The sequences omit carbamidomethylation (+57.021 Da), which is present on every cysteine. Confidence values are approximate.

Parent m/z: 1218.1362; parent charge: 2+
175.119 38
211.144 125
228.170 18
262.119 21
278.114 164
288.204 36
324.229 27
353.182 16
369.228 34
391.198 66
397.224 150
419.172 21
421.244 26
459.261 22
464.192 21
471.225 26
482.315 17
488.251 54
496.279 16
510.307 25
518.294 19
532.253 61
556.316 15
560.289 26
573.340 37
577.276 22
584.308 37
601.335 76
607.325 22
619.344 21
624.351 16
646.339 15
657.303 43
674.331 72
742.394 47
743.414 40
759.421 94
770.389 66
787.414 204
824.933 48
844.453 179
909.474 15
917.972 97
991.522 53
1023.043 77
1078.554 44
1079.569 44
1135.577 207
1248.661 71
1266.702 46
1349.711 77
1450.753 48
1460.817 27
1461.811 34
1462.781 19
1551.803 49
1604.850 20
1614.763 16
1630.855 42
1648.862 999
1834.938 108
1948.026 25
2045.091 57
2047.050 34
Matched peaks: 175.119 -> y1, 288.204 -> y2, 518.294 -> y4, 619.344 -> y5, 844.453 -> y7, 991.522 -> y8, 1078.554 -> y9, 1135.577 -> y10, 1248.661 -> y11, 1349.711 -> y12, 1450.753 -> y13, 1551.803 -> y14, 1648.862 -> y15, 824.933 -> y15(2+), 1834.938 -> y16, 917.972 -> y16(2+), 1948.026 -> y17, 2045.091 -> y18, 1023.043 -> y18(2+), 278.114 -> b2, 391.198 -> b3, 488.251 -> b4, 601.335 -> b5, 787.414 -> b6, 1630.855 -> y15-18, 471.225 -> b4-17, 584.308 -> b5-17, 770.389 -> b6-17, 573.340 -> a5, 759.421 -> a6, 211.144 -> int(LP), 324.229 -> int(LPL), 397.224 -> int(PLW), 510.307 -> int(LPLW), 1079.569 -> y9 13C
Candidate: YNLPLWPTTTIGSFPQTTEIR
ID confidence: 0.99
Lower-ranked matches: nothing close
Modifications: none | Molecular formula: C113H171N27O33 | Calculated mass: 2434.2533 Da | Backbone bonds with an ion: 17 of 20 | Species: Photorhabdus laumondii | Order not shown by the fragments: Y1-N2, P15-Q16, T18-E19

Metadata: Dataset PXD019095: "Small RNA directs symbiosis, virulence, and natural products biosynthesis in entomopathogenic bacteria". Species sampled: Photorhabdus laumondii. The proteins underwent trypsin digestion. Acquisition was done on Q Exactive.